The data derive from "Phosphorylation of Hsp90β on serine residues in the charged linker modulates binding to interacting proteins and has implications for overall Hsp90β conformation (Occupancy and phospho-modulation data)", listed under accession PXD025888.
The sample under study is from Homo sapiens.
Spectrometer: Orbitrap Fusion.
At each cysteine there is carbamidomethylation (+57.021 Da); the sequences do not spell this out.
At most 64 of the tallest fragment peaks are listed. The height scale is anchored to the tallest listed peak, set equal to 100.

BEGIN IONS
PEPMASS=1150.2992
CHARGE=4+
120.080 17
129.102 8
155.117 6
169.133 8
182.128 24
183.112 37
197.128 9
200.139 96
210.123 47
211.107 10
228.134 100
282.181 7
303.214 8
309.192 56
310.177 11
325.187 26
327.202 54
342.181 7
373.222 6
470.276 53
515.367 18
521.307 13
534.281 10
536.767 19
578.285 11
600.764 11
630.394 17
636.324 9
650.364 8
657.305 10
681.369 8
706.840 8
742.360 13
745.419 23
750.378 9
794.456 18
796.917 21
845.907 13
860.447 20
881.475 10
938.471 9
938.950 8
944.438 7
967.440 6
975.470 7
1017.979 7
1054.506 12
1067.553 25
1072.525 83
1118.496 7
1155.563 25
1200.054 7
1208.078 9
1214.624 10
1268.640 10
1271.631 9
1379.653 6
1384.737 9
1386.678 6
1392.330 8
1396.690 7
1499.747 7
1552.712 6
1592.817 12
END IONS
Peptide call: no reliable match
Observed mass: 4597.168 Da